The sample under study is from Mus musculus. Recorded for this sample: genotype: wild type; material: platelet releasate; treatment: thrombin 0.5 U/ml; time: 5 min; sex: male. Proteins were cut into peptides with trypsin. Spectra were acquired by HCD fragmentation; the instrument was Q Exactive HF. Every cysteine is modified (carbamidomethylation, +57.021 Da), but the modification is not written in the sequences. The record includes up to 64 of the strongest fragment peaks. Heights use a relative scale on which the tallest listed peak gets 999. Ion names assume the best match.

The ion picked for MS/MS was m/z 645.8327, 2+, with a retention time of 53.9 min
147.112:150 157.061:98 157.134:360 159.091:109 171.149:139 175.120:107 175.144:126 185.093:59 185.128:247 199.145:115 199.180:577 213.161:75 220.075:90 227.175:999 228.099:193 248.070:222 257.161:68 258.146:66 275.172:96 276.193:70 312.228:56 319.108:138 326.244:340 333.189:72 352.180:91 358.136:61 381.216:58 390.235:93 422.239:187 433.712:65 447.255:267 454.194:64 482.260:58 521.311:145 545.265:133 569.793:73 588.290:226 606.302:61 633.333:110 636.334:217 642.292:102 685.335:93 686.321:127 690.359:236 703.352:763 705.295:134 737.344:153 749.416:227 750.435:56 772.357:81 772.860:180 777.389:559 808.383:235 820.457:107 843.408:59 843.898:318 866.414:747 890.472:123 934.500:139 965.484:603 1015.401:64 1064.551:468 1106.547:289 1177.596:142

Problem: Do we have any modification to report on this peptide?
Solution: No.

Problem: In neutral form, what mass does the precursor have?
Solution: 1289.651 Da, i.e. (m/z − 1.00728) × 2.

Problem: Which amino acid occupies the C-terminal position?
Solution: Lysine, written K.

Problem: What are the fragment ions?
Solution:
147.112 → y1
157.134 → a2
185.128 → b2
257.161 → y2-H2O
258.146 → y2-NH3
275.172 → y2
358.136 → internal-AGDN
422.239 → y3
454.194 → b5-NH3
521.311 → y4
545.265 → y10-NH3++
636.334 → y5
749.416 → y6
820.457 → y7
934.500 → y8
1106.547 → y10
1177.596 → y11

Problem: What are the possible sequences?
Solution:
1. LAGDNALDVFQK (confidence 90%)

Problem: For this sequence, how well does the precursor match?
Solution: The theoretical value, m/z 645.8381, yields a relative error of -8.3 ppm.

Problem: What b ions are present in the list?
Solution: b2.